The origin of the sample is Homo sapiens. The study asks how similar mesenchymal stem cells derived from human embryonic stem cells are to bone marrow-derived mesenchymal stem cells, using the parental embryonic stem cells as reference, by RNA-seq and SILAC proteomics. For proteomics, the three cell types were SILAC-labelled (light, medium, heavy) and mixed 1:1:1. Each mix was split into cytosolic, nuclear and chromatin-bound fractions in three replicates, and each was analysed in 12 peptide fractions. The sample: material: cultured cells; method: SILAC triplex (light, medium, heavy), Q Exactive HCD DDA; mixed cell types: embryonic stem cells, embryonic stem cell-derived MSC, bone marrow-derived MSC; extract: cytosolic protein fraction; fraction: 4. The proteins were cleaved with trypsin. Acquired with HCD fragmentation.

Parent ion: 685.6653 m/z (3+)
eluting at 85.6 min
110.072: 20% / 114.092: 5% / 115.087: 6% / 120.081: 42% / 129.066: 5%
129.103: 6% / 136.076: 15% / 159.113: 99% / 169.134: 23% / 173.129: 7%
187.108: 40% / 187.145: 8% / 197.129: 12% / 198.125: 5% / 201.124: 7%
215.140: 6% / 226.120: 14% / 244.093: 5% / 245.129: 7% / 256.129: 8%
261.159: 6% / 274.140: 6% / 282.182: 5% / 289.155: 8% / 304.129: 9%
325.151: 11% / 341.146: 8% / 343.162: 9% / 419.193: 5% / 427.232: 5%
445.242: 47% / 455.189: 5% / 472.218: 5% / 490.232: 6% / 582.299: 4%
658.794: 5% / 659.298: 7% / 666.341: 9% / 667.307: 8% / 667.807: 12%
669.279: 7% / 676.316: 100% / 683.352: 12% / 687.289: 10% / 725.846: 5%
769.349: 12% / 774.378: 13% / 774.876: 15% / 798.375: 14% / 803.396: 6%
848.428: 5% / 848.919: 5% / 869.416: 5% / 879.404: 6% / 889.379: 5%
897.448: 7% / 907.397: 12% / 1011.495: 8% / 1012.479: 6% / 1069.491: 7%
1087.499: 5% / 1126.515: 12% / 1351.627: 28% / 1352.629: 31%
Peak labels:
110.072 → immonium H
120.081 → immonium F
129.103 → y1-H2O
159.113 → a2
169.134 → int(PV-CO)
187.108 → b2
197.129 → int(PV)
198.125 → int(PQ-CO)
226.120 → int(PQ)
244.093 → int(QD)
245.129 → int(FP)
256.129 → b3-H2O
274.140 → b3
341.146 → int(PQD)
343.162 → b4-H2O
419.193 → int(SSFP)
427.232 → y5-H2O
445.242 → y5
455.189 → int(PQDN)
490.232 → b5-H2O
582.299 → y6
667.307 → y13-H2O(2+)
667.807 → y13-NH3(2+)
676.316 → y13(2+)
683.352 → y7
725.846 → y14(2+)
774.378 → y15(2+)
774.876 → y15(2+) isotope
798.375 → y8
897.448 → y9
1011.495 → y10
1126.515 → y11
1351.627 → y13
1352.629 → y13 isotope
ID: SVSSFPVPQDNVDTHPGSGK - 0.99
Elemental formula: C88H135N25O32 | Monoisotopic mass: 2053.9705 Da | Error: +1.7 ppm | Matched intensity: 75% | Organism: Homo sapiens | Precursor neutral mass: 2053.974 Da | Residues the ladder does not order: S1-V2, S4-F5, P8-Q9, P16-K20